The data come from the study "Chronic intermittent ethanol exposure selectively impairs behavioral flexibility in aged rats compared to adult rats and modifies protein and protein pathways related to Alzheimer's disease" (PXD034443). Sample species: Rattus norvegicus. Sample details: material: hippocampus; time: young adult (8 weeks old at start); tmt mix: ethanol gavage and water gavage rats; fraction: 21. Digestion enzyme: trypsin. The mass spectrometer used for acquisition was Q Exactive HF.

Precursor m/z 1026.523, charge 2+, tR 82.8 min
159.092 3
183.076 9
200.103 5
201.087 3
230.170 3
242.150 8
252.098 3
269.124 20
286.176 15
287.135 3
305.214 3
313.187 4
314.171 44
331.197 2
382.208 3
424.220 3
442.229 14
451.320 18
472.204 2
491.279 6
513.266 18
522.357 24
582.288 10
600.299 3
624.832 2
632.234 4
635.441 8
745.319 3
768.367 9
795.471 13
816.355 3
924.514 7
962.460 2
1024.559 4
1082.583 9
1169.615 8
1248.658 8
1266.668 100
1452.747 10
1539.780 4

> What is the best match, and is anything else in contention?
[Acetyl]-SAIQASWPSGTEC[Carbamidomethyl]IAK[TMTpro] [0.99]

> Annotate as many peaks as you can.
159.092 immonium W
183.076 b2-H2O
200.103 int. QA
201.087 b2
242.150 int. IQ
269.124 int. QAS-H2O
286.176 a3
287.135 int. QAS
305.214 intact tag
313.187 int. AIQ
314.171 b3
424.220 b4-H2O
442.229 b4
451.320 y1
472.204 int. PSGTE
513.266 b5
522.357 y2
582.288 b6-H2O
600.299 b6
624.832 y9-H2O(2+)
632.234 int. PSGTEC[Carbamidomethyl]
635.441 y3
768.367 b7-H2O
795.471 y4
924.514 y5
1082.583 y7
1169.615 y8
1248.658 y9-H2O
1266.668 y9
1452.747 y10
1539.780 y11

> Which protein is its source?
Tyrosine-protein kinase CSK (Csk, P32577), residues 2 to 17.

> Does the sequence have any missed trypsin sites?
No site was missed.

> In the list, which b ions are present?
b2, b3, b4, b5 and b6.